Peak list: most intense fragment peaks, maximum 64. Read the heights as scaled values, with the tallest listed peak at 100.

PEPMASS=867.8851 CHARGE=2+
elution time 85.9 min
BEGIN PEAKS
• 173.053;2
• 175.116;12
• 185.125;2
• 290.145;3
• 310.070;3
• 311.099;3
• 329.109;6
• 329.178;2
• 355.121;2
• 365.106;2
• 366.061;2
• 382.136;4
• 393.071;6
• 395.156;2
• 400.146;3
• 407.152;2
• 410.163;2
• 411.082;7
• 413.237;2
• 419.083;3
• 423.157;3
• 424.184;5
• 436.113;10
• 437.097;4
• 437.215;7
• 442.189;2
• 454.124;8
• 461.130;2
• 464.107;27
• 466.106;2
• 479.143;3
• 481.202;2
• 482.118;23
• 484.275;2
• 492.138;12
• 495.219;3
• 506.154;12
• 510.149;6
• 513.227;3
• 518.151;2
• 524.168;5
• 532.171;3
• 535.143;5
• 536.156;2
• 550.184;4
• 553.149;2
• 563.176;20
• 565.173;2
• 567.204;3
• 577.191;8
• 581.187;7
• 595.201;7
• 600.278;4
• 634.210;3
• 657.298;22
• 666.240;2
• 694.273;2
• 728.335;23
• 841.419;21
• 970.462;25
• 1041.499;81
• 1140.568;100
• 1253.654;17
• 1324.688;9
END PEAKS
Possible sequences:
  GDC(triox)SAIVAEIAGYFDR | 0.85
  another sequence or form | 0.15
PTMs: trioxidation on C3 | Monoisotopic mass: 1733.7567 Da | Precursor mass error: -0.6 ppm | Matched intensity: 73% | Source protein: C-phycocyanin beta subunit (cpcB, Q54714) | Position in protein: 151-166 | Observed mass: 1733.756 Da | Order taken from the database: G1-S4
Fragment matches:
ion	m/z
y1	175.116
y2	290.145
y3	437.215
y4	600.278
y5	657.298
y6	728.335
y7	841.419
y8	970.462
y9	1041.499
y10	1140.568
y11	1253.654
y12	1324.688
b4	411.082
b5	482.118
b6	595.201
b7	694.273
b4-H2O	393.071
b5-H2O	464.107
b6-H2O	577.191
a5	454.124
a6	567.204
internal-C(triox)SA	310.070
internal-IVAE	413.237
internal-C(triox)SAI	423.157

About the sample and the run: Sample from Synechocystis sp. PCC 6803 substr. GT-S. The study aims to model the structure of the cyanobacterial phycobilisome core and its coupling to the photosystems. Isolated phycobilisome core preparations were cross-linked with an isotope-coded cross-linker, and the cross-links were identified by mass spectrometry. The cross-link restraints were combined with homology modeling. Digestion enzyme: trypsin. Tandem mass spectra were obtained on Q Exactive HF.